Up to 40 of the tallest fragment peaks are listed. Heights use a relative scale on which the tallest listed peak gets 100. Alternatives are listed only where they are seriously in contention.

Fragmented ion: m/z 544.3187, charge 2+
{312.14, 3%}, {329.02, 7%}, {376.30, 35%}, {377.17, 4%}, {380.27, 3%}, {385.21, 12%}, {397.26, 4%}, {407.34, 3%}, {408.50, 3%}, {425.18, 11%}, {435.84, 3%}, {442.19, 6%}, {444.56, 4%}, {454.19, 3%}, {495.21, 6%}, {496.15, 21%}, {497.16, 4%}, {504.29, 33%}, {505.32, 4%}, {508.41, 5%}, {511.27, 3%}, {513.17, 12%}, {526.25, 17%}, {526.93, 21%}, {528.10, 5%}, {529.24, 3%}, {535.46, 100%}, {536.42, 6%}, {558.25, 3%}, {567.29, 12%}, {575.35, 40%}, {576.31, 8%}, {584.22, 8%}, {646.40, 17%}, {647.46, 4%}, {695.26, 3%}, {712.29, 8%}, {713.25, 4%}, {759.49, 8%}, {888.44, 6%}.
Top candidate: QAELAAQK[TMT6plex] [0.99]
Precursor mass error: -0.7 ppm
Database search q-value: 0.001
Protein's organism: Homo sapiens
Precursor neutral mass: 1086.623 Da
Order taken from the database: Q1-A2
Peak assignments:
312.14,b3-17
329.02,b3
376.30,y1
377.17,y1 iso1
380.27,y5^2
425.18,b4-17
442.19,b4
495.21,b5-18
496.15,b5-17
497.16,b5-17 iso1
504.29,y2
505.32,y2 iso1
513.17,b5
535.46,precursor-18^2
558.25,y3-17
567.29,b6-17
575.35,y3
576.31,y3 iso1
584.22,b6
646.40,y4
647.46,y4 iso1
695.26,b7-17
712.29,b7
713.25,b7 iso1
759.49,y5
888.44,y6

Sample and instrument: Derived from Homo sapiens. Live SH-SY5Y cells treated with probe (5 µM) ± competitor (25 µM) 30 min; lysis, CuAAC click to biotin-azide, MeOH/CHCl3 precipitation, reduction/alkylation, streptavidin enrichment, on-bead trypsin digestion, TMT labelling, fractionation; Orbitrap Fusion Lumos. Recorded for this sample: strain: SH-SY5Y; material: cell lysate; extract: streptavidin enrichment of probe-labelled proteins. Cleaved with trypsin. These are CID spectra acquired on Orbitrap Fusion Lumos. The fragment scans are low resolution (about ±0.5 m/z).